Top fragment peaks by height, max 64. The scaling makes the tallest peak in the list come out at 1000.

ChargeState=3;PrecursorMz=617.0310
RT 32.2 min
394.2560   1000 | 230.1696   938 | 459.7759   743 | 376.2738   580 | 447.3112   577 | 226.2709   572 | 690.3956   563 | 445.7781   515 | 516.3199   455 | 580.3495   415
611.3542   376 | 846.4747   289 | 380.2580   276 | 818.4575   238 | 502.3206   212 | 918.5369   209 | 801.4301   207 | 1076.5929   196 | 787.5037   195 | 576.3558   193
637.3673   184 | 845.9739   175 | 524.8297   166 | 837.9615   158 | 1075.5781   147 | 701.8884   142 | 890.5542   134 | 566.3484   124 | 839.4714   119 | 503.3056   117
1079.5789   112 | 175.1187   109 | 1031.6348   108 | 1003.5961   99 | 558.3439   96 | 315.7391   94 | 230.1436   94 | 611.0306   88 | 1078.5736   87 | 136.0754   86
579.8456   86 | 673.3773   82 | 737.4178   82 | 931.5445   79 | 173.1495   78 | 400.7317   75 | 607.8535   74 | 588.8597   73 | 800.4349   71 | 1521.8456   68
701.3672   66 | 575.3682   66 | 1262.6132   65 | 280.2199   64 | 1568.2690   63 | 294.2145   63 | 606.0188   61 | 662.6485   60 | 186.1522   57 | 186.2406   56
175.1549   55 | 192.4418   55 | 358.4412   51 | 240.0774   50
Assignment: [TMT6plex]-K[TMT6plex]AEMLQNEAK[TMT6plex]
Est. probability: 99%
Chemical formula: C72[13C]12H144N17[15N]3O23S | Calculated mass: 1848.0748 Da | Intensity explained: 62% | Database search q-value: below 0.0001 | Protein: Laminin subunit beta-1 (LAMB1, P07942) | Position in protein: 1718-1727 | Organism: Homo sapiens | Neutral mass: 1848.071 Da
Marked peaks: 230.1696 is cleaved tag; 294.2145 is b1^2+; 376.2738 is y1; 394.2560 is b3^2+; 400.7317 is y5-H2O^2+; 447.3112 is y2; 459.7759 is b4^2+; 516.3199 is b5^2+; 558.3439 is y3-H2O; 576.3558 is y3; 580.3495 is b6^2+; 611.0306 is parent-H2O^3+; 611.3542 is parent-NH3^3+; 637.3673 is b7^2+; 673.3773 is y4-NH3; 690.3956 is y4; 701.8884 is b8^2+; 737.4178 is b9^2+; 787.5037 is b3; 800.4349 is y5-H2O; 801.4301 is y5-NH3; 818.4575 is y5; 890.5542 is a4; 918.5369 is b4; 931.5445 is y6; 1031.6348 is b5

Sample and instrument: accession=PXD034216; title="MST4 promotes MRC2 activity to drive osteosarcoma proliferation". Source species: Homo sapiens. Sample details: strain: SaOS-2; material: osteosarcoma cells; tmt mix: MST4 overexpression and empty vector control, three replicates each. Protease: trypsin. Acquired on Orbitrap Fusion with HCD.